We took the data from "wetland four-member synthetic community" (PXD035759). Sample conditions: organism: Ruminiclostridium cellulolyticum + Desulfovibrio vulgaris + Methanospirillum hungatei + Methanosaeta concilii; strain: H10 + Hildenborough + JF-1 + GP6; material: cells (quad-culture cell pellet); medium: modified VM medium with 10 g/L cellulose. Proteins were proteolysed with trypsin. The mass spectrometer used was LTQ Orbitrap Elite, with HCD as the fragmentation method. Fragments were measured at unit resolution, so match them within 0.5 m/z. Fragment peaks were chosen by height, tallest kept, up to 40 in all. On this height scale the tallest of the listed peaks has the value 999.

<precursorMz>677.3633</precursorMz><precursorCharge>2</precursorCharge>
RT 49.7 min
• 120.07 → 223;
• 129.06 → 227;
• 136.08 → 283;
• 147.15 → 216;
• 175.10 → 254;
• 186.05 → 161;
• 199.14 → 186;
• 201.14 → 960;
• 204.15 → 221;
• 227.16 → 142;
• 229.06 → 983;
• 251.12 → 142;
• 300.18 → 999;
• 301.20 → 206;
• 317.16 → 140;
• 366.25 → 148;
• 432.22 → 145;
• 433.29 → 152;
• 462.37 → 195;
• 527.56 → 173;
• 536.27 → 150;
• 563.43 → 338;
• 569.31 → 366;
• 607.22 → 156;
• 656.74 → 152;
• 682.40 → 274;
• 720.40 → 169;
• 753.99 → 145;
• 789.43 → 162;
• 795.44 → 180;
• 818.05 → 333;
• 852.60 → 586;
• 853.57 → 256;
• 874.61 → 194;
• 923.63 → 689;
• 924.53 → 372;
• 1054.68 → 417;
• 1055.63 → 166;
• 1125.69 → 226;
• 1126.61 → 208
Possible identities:
* DLAMAGLLHDIGK (prob. 99%)
Theoretical neutral mass: 1352.7122 Da
Error: -0.1 ppm
Explained intensity: 69%
Bond coverage: 11 of 12
Species: Ruminiclostridium cellulolyticum
Peak identities: y1-H2O at 129.06 | y1 at 147.15 | y2-H2O at 186.05 | a2 at 201.14 | y2 at 204.15 | b2 at 229.06 | b3 at 300.18 | y3 at 317.16 | y4 at 432.22 | y9++ at 462.37 | y11++ at 563.43 | y5 at 569.31 | y6 at 682.40 | y7 at 795.44 | y8 at 852.60 | y8 isotope at 853.57 | y9 at 923.63 | y9 isotope at 924.53 | y10 at 1054.68 | y10 isotope at 1055.63 | y11 at 1125.69